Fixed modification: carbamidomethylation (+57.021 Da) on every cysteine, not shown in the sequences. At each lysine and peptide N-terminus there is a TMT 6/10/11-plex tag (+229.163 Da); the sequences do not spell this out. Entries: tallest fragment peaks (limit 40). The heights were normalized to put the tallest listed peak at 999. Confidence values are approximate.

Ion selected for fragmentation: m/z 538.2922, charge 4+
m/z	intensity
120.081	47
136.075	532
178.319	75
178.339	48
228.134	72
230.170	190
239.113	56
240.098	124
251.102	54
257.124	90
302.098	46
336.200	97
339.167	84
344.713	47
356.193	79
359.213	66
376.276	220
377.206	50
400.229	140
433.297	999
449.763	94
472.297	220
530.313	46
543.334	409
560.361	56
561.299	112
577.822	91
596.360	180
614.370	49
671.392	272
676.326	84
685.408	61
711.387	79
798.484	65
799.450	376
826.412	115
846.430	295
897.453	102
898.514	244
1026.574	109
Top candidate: ELAQQVQQVADDYGK 0.99
Theoretical neutral mass: 2149.1421 Da | Bonds covered: 13 of 14 | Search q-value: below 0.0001 | From protein: Probable ATP-dependent RNA helicase DDX17 (DDX17, Q92841) | Residues: 255-269 | Neutral mass: 2149.140 Da
Marked peaks: 376.276 = y1, 433.297 = y2, 596.360 = y3, 711.387 = y4, 356.193 = y4^2, 826.412 = y5, 897.453 = y6, 359.213 = b1, 472.297 = b2, 543.334 = b3, 671.392 = b4, 799.450 = b5, 898.514 = b6, 1026.574 = b7, 228.134 = int. QV, 257.124 = int. QQ, 302.098 = int. ADD, 136.075 = Y immonium, 230.170 = tag ion

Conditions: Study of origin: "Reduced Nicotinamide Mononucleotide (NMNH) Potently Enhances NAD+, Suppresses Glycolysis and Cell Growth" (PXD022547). Derived from Homo sapiens. Conditions of this sample: material: cultured cells. Digestion of the proteins employed trypsin. The instrument in this experiment was Orbitrap Fusion Lumos; ions were fragmented by HCD.